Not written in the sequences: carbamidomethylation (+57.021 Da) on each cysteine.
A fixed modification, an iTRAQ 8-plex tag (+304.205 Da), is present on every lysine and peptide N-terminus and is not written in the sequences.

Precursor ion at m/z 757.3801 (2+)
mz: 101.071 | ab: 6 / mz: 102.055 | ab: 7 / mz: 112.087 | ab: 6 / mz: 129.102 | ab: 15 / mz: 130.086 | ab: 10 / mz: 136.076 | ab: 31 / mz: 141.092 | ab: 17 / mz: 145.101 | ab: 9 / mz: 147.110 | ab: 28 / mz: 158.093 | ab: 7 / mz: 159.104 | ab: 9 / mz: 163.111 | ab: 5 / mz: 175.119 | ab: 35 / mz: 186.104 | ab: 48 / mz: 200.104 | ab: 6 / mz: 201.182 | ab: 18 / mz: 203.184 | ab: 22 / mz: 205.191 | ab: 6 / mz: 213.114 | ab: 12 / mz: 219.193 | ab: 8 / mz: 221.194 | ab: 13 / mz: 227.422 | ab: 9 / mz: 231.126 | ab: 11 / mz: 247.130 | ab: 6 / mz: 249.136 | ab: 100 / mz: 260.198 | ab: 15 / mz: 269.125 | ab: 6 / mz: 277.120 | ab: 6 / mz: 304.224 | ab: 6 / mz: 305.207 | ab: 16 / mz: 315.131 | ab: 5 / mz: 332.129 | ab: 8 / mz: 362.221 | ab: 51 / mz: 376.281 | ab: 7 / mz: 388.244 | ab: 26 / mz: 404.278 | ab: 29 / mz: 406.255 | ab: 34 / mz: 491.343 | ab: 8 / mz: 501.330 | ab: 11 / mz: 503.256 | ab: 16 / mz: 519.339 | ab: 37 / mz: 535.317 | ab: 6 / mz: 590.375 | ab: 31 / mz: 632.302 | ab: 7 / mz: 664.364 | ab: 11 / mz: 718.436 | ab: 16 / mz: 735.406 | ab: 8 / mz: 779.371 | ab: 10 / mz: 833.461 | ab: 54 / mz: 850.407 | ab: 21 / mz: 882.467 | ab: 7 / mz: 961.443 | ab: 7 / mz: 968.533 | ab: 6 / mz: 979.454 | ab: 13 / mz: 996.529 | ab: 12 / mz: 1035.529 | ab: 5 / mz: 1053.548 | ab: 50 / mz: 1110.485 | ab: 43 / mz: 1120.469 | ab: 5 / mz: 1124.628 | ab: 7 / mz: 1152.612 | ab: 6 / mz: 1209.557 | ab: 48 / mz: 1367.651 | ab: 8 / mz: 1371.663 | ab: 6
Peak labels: y1 (175.119), y4 (503.256), y5 (632.302), y6 (779.371), y7 (850.407), y8 (979.454), y9 (1110.485), b1 (404.278), b2 (535.317), b3 (664.364), b4 (735.406), b5 (882.467), y1-NH3 (158.093), y8-H2O (961.443), a1 (376.281), internal MEA (332.129), imm. Q (101.071), imm. E (102.055), imm. R-NH3 (112.087)
Peptide candidates:
- VMEAFEQAER - 0.99
Elemental formula: C58[13C]7H104N17[15N]O21S
Bond coverage: 7 of 9

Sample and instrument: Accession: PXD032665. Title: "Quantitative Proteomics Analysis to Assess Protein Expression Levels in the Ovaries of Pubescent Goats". The sample derives from Capra hircus. Ovarian proteins extracted, trypsin digested, iTRAQ labelled and pooled; Easy-nLC 1200 C18 nano-LC (60 min gradient) coupled to Orbitrap Exploris 480, nano-ESI positive, data-dependent acquisition with HCD. Conditions of this sample: strain: Anhui white goat; material: ovary; itraq mix: prepubertal and pubertal ovaries. Protein digestion was performed with trypsin.